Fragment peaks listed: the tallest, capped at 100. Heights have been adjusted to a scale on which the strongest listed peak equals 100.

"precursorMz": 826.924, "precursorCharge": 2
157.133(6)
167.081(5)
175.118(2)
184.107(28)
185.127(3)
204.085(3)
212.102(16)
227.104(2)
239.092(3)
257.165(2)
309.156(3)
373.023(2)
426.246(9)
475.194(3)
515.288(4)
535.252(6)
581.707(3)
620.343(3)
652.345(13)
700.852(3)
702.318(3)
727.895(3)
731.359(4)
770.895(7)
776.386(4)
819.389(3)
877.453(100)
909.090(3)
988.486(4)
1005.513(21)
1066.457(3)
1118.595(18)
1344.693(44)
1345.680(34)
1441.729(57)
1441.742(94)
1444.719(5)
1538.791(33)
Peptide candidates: {"[Carbamidomethyl]-GPPPELQPQPEGPPR": "fairly high"}
Chemical formula: C73H113N21O23
Theoretical neutral mass: 1651.8318 Da
Intensity explained: 71%
Bond coverage: 9 of 14
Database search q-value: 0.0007
Precursor neutral mass: 1651.833 Da
Order not fixed by the main ion series: P4-E5, P8-Q9, P10-E11, G12-P14
Interpreted peaks:
175.118 y1
426.246 y4
652.345 y6
877.453 y8
1005.513 y9
1118.595 y10
1344.693 y12
1441.742 y13
1538.791 y14
212.102 b2
309.156 b3
535.252 b5
776.386 b7
988.486 y9-NH3
184.107 a2
227.104 int(PE)

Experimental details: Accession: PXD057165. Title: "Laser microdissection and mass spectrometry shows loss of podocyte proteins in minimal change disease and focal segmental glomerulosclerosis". In terms of species, the sample is from Homo sapiens. Sample conditions: material: kidney glomeruli (laser-microdissected, FFPE biopsy); clinical group: control (time zero kidney transplant). enzyme=trypsin. The instrument was Q Exactive.